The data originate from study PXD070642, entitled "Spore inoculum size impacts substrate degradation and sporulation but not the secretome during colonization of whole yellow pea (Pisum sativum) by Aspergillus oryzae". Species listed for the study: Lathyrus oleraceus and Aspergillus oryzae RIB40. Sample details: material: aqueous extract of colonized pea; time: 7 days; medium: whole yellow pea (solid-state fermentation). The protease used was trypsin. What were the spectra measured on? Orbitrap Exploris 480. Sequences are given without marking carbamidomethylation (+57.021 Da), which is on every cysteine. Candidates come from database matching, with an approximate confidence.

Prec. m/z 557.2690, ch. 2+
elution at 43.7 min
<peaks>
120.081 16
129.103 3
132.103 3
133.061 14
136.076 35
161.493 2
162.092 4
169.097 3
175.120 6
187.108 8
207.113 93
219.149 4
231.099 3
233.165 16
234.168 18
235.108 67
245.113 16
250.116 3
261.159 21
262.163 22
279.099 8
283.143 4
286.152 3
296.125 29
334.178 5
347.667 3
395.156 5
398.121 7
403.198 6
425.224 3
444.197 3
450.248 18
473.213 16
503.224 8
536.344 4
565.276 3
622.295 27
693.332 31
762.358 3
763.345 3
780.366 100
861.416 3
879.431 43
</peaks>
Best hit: SFVSAGDFQR (prob. 99%)
Elemental formula: C49H72N14O16
Precursor mass error: -1.5 ppm
Bonds covered: 7 of 9
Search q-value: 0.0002
Organism: Aspergillus oryzae
Interpreted peaks: 120.081 is F immonium, 169.097 is int. VS-H2O, 175.120 is y1, 187.108 is int. VS, 207.113 is a2, 235.108 is b2, 286.152 is y2-NH3, 334.178 is b3, 403.198 is b4-H2O, 450.248 is y3, 565.276 is y4, 622.295 is y5, 693.332 is y6, 762.358 is y7-H2O, 763.345 is y7-NH3, 780.366 is y7, 861.416 is y8-H2O, 879.431 is y8